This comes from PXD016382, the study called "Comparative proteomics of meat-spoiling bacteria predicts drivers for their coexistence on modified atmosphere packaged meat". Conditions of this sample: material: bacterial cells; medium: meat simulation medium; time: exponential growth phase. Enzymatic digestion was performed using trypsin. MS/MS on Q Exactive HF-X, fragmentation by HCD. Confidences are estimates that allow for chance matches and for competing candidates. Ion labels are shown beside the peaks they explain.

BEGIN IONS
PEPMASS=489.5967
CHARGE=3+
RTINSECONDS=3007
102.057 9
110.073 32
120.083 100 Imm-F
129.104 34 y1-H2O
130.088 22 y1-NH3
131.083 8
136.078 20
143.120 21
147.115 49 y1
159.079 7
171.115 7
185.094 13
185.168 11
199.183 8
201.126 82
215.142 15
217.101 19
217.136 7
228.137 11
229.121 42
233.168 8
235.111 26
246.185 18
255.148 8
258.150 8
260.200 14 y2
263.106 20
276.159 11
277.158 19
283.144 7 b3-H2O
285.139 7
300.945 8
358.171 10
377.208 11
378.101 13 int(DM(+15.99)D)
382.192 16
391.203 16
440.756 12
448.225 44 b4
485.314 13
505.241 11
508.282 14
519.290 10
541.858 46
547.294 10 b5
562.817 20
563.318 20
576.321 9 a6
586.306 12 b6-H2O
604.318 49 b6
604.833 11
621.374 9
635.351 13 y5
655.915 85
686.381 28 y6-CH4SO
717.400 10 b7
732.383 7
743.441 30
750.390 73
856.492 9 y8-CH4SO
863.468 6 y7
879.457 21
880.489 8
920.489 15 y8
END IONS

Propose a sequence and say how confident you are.
KGDFVGIDM(+15.99)DLLK (near certain)

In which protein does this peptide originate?
Amino acid ABC transporter substrate-binding protein/permease (MX635_01295, A0A5F0MVD8, Carnobacterium divergens), residues 54 to 66 (not unique: other genes encoding it, 1).